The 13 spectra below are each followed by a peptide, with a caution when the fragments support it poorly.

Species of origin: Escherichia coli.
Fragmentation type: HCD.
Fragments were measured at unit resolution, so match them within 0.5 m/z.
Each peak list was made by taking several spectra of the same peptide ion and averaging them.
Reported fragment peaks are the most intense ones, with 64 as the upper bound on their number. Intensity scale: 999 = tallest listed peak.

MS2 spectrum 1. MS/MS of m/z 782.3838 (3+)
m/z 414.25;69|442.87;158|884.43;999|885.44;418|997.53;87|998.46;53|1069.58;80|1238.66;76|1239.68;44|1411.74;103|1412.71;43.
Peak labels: 884.43 y8; 442.87 y8^2+; 997.53 y9; 1238.66 y12; 885.44 y8 M+1; 998.46 y9 M+1; 1239.68 y12 M+1
Proposed peptide: EQQTSTFLGN(deam)GIAIPHGTTDTR
Probability correct: 60%
Other contenders: none found

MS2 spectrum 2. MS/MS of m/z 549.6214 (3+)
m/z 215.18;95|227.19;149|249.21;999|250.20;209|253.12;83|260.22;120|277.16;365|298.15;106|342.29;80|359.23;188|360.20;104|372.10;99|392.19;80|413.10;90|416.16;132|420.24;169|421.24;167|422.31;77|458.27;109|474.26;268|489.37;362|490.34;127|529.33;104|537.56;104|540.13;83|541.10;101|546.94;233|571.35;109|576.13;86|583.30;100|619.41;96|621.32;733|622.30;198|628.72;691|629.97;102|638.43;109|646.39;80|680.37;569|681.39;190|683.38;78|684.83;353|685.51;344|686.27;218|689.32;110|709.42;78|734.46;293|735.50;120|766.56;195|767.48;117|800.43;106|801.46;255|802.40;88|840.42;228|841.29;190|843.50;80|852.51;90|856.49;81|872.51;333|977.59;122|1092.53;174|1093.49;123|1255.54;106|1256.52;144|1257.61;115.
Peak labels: 474.26 y4; 621.32 y5; 734.46 y6; 342.29 b3; 800.43 b8; 529.33 a5; 622.30 y5 M+1; 735.50 y6 M+1
Proposed peptide: LVESQGGEIIFNGQR
Probability correct: 90%
Other contenders: none found

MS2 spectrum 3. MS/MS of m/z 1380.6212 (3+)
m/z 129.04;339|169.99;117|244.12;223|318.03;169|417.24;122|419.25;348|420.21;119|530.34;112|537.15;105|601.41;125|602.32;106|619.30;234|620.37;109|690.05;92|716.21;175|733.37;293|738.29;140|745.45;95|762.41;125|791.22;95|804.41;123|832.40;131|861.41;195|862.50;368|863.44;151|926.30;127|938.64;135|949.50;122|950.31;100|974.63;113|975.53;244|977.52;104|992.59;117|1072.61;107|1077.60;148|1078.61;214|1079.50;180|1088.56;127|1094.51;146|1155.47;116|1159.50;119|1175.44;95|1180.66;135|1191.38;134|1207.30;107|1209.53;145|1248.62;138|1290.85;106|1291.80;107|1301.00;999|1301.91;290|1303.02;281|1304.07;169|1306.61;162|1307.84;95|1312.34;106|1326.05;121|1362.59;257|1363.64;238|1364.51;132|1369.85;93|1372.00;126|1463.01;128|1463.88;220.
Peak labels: 619.30 y6; 862.50 y9; 1078.61 y11; 1306.61 y13; 318.03 b3; 733.37 b7; 861.41 b8; 974.63 b9; 1088.56 b10; 129.04 y1-H2O; 244.12 y2-H2O; 530.34 y5-H2O; 601.41 y6-H2O; 1175.44 b11 or y12-NH3; 620.37 y6 M+1; 863.44 y9 M+1; 1079.50 y11 M+1
Proposed peptide: LGFKGETQINSDLTGYGQWEYNFQGNNSEGADAQTGN(deam)K
Probability correct: 65%
Other contenders: LGFKGETQINSDLTGYGQWEYNFQGN(deam)NSEGADAQTGNK (10%); LGFKGETQINSDLTGYGQWEYN(deam)FQGNNSEGADAQTGNK (5%)

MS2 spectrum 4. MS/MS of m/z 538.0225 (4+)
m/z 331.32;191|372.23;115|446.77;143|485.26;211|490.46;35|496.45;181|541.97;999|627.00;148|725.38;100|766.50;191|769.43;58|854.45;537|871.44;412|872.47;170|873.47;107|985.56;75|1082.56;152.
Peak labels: 372.23 y5^2+; 871.44 y6; 854.45 y14^2+; 766.50 b7; 1082.56 b10; 541.97 b10^2+; 725.38 y5-H2O; 872.47 y6 M+1
Proposed peptide: PTDKPNLVC(cam)GPVQIC(cam)WHK
Probability correct: 90%
Other contenders: none found

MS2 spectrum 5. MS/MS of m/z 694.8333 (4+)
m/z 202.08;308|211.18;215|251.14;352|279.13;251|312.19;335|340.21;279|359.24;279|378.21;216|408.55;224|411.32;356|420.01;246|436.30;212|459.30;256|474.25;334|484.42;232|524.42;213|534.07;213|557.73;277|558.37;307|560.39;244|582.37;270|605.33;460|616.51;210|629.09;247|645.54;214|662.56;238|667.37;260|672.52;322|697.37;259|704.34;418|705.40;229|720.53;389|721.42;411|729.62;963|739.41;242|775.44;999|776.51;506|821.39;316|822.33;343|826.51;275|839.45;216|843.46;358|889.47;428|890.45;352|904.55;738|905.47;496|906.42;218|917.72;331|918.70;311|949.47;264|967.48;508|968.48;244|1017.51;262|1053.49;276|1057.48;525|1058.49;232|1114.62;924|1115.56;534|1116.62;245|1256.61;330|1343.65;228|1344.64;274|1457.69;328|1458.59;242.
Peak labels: 312.19 y2; 459.30 y3; 560.39 y4; 775.44 y6; 889.47 y7; 1256.61 y10; 629.09 y10^2+; 1343.65 y11; 672.52 y11^2+; 1457.69 y12; 729.62 y12^2+; 917.72 y15^2+; 967.48 y16^2+; 645.54 y16^3+; 582.37 b6; 843.46 b8; 1057.48 b10; 436.30 b5-H2O; 826.51 b8-NH3; 776.51 y6 M+1; 1458.59 y12 M+1
Proposed peptide: APVSVQNFVDYVNSGFYNNTTFHR
Probability correct: 70%
Other contenders: APVSVQNFVN(deam)YVNSGFYNNTTFHR (10%)

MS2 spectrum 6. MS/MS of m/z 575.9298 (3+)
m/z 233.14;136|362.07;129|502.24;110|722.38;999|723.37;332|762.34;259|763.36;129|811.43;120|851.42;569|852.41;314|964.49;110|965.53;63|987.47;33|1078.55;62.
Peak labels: 722.38 y6; 851.42 y7; 964.49 y8; 1078.55 y9; 362.07 b3; 762.34 b7; 502.24 b5-H2O; 987.47 b9-NH3; 233.14 a2; 723.37 y6 M+1; 763.36 b7 M+1; 852.41 y7 M+1; 965.53 y8 M+1
Proposed peptide: METASQNLEFEEAAR
Probability correct: 90%
Other contenders: none found

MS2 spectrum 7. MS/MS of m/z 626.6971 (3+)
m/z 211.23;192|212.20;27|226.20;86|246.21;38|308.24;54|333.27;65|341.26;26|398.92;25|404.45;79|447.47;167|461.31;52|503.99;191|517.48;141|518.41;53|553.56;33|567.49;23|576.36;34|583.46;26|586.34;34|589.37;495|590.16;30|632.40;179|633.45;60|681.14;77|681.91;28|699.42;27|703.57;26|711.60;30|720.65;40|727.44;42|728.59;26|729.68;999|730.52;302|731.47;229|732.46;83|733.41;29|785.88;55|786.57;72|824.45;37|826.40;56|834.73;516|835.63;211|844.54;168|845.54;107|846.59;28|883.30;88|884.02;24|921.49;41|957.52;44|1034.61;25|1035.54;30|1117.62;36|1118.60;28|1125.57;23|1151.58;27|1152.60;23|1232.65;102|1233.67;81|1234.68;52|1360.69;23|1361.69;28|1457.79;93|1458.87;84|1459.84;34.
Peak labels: 246.21 y2; 333.27 y3; 517.48 y5; 632.40 y6; 731.47 y7; 844.54 y8; 957.52 y9; 1117.62 y10; 1232.65 y11; 1360.69 y12; 681.14 y12^2+; 1457.79 y13; 729.68 y13^2+; 834.73 y15^2+; 883.30 y16^2+; 589.37 y16^3+; 211.23 b2; 308.24 b3; 921.49 b8; 461.31 b8^2+; 1034.61 b9; 1361.69 b12; 633.45 y6 M+1; 732.46 y7 M+1; 845.54 y8 M+1; 1118.60 y10 M+1; 1233.67 y11 M+1; 1458.87 y13 M+1
Proposed peptide: LPPLPKDC(cam)ILVDLASVK
Probability correct: 99%
Other contenders: none found

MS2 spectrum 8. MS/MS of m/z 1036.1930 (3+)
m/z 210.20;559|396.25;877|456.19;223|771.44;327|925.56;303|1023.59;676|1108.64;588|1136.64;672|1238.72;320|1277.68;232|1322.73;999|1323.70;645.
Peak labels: 771.44 y7; 1023.59 b9; 1136.64 b10; 1322.73 b12; 1108.64 a10; 1323.70 b12 M+1
Proposed peptide: QQATRPIEVIEGPLMDGMNVVGDL(+6)FGEGK
Probability correct: 60%
Other contenders: none found

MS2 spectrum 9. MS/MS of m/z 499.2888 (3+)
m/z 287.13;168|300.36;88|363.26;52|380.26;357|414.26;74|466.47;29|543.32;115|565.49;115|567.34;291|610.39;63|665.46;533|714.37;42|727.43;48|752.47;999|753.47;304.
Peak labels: 380.26 y3; 665.46 y6; 752.47 y7; 363.26 y3-NH3; 567.34 y11-H2O^2+; 727.43 b7-NH3; 753.47 y7 M+1
Proposed peptide: L(+6)KPGDQVSVADL(+6)NK
Probability correct: 60%
Other contenders: none found

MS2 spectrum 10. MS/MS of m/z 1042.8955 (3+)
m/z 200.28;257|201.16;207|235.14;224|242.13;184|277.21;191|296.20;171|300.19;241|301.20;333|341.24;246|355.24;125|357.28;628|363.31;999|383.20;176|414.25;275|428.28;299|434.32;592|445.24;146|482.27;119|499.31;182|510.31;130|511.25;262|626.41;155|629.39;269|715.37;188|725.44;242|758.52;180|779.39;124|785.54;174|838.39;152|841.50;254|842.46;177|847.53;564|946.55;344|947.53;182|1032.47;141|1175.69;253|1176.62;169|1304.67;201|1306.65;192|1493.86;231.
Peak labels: 363.31 y3; 434.32 y4; 847.53 y8; 946.55 y9; 1175.69 y11; 200.28 b2; 428.28 b4; 499.31 b5; 626.41 b11^2+; 296.20 b3-NH3; 482.27 b5-NH3; 715.37 b7-NH3; 1304.67 y12 or b12-H2O; 947.53 y9 M+1; 1176.62 y11 M+1
Proposed peptide: AKLDANL(+6)KDFEAQLASTETQVGNELAPL(+6)K
Probability correct: 90%
Other contenders: none found

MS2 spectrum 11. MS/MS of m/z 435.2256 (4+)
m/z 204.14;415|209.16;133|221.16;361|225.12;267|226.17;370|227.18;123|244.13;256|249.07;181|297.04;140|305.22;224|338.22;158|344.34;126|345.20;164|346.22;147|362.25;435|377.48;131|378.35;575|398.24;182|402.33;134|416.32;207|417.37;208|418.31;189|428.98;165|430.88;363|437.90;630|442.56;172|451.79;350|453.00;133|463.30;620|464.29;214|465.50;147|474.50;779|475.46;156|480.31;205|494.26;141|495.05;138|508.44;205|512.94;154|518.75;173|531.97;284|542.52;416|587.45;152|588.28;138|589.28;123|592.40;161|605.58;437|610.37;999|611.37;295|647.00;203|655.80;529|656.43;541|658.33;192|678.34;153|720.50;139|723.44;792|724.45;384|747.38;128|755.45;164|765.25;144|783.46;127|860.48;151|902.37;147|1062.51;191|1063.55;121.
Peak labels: 204.14 y2; 305.22 y3; 362.25 y4; 463.30 y5; 610.37 y6; 723.44 y7; 860.48 y8; 474.50 y9^2+; 1062.51 y10; 531.97 y10^2+; 605.58 y11^2+; 655.80 y12^2+; 437.90 y12^3+; 542.52 y15^3+; 508.44 b9^2+; 345.20 y4-NH3; 464.29 y5 M+1; 611.37 y6 M+1; 724.45 y7 M+1; 1063.55 y10 M+1
Proposed peptide: IADKTFDSHLFTGTGK
Probability correct: 99%
Other contenders: none found

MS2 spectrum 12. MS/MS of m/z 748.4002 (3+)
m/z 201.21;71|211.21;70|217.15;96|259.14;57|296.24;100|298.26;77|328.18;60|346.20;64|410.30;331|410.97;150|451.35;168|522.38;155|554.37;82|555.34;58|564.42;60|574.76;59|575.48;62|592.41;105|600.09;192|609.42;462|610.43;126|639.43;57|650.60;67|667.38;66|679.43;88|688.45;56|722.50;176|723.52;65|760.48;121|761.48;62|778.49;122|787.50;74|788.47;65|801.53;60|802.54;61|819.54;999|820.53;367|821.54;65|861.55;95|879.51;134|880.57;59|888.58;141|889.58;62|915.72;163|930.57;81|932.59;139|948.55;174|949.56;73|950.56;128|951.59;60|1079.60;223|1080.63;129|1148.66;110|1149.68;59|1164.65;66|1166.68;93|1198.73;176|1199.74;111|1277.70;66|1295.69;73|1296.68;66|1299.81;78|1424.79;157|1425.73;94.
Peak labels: 722.50 y7; 819.54 y8; 410.30 y8^2+; 948.55 y9; 1164.65 y11; 592.41 b5; 679.43 b6; 778.49 b7; 879.51 b8; 950.56 b9; 1079.60 b10; 1166.68 b11; 1295.69 b12; 1424.79 b13; 801.53 y8-H2O; 802.54 y8-NH3; 930.57 y9-H2O; 211.21 b2-H2O; 760.48 b7-H2O; 861.55 b8-H2O; 932.59 b9-H2O; 1148.66 b11-H2O; 1277.70 b12-H2O; 201.21 a2; 564.42 a5; 723.52 y7 M+1; 820.53 y8 M+1; 880.57 b8 M+1; 949.56 y9 M+1; 1080.63 b10 M+1; 1149.68 b11-H2O M+1; 1296.68 b12 M+1; 1425.73 b13 M+1
Proposed peptide: LDLLHSVTAESEEPL(+6)SAGQIK
Probability correct: 99%
Other contenders: none found

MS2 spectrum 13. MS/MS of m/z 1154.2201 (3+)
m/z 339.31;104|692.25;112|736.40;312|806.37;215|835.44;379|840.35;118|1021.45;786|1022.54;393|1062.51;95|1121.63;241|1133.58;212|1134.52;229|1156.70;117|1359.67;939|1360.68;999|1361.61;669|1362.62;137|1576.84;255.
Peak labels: 736.40 y6; 835.44 y7; 1021.45 y9; 1359.67 y13; 692.25 b6; 1062.51 b10; 1133.58 b11; 1022.54 y9 M+1; 1360.68 y13 M+1
Proposed peptide: ADEQTM(ox)IVSAAPQVVSELDTPAAVSVVDGEEMR
Probability correct: 60%
Other contenders: none found